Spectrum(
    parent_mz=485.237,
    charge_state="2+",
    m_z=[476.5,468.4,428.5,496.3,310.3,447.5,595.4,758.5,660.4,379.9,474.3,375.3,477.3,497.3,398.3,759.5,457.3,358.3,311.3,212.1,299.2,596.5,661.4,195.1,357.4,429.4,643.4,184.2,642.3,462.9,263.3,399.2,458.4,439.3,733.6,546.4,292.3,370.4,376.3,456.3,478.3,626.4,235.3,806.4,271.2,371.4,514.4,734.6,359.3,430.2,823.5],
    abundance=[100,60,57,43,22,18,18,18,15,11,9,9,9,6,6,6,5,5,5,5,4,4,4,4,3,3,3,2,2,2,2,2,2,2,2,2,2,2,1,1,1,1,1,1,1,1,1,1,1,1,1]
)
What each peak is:
310.3	y2 +YK
496.3	y4 +GE
595.4	y5 +V
758.5	y6 +Y
379.9	y6^2+
428.5	y7^2+ +P
212.1	b2 +NP
375.3	b3 +Y
474.3	b4 +V
660.4	b6 +GE
195.1	b2-NH3
358.3	b3-NH3
457.3	b4-NH3
642.3	b6-H2O
643.4	b6-NH3
184.2	a2
476.5	prec-H2O^2+
359.3	b3-NH3 isotope
376.3	b3 isotope
458.4	b4-NH3 isotope
497.3	y4 isotope
596.5	y5 isotope
661.4	b6 isotope
759.5	y6 isotope
Suggested sequence: NPYVGEYK
Confidence: firm, 99%
Modifications: none | Elemental formula: C45H64N10O14 | Theoretical neutral mass: 968.4603 Da | Matched intensity: 72% | Cleavages seen: 5 of 7 | Observed mass: 968.459 Da | Order not fixed by the main ion series: G5-E6, Y7-K8

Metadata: Species listed for the study: Bathymodiolus thermophilus and Bathymodiolus azoricus. Sample conditions: material: gill tissue. Digest: trypsin. Expect fragment mass errors of up to 0.5 m/z.